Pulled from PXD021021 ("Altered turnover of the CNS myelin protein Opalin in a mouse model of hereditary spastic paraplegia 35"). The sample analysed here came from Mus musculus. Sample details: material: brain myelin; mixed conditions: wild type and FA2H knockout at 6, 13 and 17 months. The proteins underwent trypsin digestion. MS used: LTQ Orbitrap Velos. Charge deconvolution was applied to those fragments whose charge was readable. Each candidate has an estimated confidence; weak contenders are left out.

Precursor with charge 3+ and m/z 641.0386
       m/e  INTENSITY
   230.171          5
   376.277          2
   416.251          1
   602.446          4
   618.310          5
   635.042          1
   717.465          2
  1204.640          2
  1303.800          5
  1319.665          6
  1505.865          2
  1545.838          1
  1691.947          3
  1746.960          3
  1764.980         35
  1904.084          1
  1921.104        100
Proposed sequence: [+229.1629]-WSDNK[+229.1629]DDILK[+229.1629] 0.99
PTMs: a TMT 6/10/11-plex tag on the N-terminus, a TMT 6/10/11-plex tag on K5 and a TMT 6/10/11-plex tag on K10 | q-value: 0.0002 | From protein: Inositol 1,4,5-trisphosphate-gated calcium channel ITPR1 (Itpr1, P11881) | Location: 226-235 | Measured neutral mass: 1920.094 Da | Stretches of unproven order: S2-D3, N4-D6
Labelled peaks:
m/z 230.17: whole tag
m/z 376.28: y1
m/z 416.25: b1
m/z 602.45: y3
m/z 618.31: b3
m/z 635.04: precursor-H2O+++
m/z 1204.64: b6
m/z 1303.80: y7
m/z 1319.67: b7
m/z 1505.87: y9
m/z 1545.84: b9
m/z 1921.10: precursor